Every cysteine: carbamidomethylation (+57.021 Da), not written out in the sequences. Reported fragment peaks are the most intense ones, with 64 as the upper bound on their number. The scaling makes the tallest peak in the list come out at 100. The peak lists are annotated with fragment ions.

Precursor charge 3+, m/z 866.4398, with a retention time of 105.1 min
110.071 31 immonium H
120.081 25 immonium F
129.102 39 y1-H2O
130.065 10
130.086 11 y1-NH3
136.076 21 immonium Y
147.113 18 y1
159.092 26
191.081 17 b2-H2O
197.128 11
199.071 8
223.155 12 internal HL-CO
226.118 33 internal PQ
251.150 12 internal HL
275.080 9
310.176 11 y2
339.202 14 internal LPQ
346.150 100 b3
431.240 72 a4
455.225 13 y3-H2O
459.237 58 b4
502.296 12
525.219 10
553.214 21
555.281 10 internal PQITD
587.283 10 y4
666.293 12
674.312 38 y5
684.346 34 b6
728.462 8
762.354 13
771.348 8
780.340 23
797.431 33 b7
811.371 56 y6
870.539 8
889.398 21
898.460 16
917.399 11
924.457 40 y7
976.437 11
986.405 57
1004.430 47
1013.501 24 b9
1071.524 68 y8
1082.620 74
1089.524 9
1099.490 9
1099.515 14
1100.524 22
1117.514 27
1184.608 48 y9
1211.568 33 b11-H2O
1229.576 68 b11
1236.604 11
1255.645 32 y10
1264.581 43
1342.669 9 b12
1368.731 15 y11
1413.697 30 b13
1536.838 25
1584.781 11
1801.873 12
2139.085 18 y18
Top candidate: (pyro)-QPHLPQITDSELALFLHSNYYK
Assignment confidence: near certain, 99%
Backbone bonds with an ion: 15 of 21
Organism: Apis mellifera
Measured neutral mass: 2596.298 Da

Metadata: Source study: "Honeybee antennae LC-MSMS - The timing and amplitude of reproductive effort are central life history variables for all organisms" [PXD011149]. Source organism: Apis mellifera. The digesting enzyme was trypsin. Mass spectrometer used: Q Exactive.